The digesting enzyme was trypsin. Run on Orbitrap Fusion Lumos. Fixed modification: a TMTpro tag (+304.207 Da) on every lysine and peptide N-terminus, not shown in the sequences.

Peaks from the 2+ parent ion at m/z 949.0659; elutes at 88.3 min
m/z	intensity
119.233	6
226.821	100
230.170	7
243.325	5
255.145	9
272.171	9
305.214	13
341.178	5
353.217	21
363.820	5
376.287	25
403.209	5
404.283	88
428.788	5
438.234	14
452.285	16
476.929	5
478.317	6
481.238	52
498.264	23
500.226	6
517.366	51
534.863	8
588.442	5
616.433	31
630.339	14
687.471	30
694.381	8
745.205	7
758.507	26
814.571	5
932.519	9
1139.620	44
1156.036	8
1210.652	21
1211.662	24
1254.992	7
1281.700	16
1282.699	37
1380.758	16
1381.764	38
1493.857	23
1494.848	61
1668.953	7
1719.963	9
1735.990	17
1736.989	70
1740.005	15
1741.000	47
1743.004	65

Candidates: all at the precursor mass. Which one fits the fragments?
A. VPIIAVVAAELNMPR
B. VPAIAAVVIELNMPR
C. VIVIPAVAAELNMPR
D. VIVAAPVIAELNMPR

D
Matched b and y ions: 5 for A, 5 for B, 9 for C and 13 for D.

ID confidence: very strong
Labelled peaks:
- b1, 404.283
- b2, 517.366
- y10, 1139.620
- b3, 616.433
- b4, 687.471
- b5, 758.507
- a1, 376.287
- y11 13C, 1211.662
- y14, 1493.857
- y11, 1210.652
- y13, 1380.758
- y12, 1281.700
- y5, 630.339
- cleaved tag, 305.214
- y2, 272.171
- y2-NH3, 255.145
- y4-NH3, 500.226
- y3, 403.209
- a3, 588.442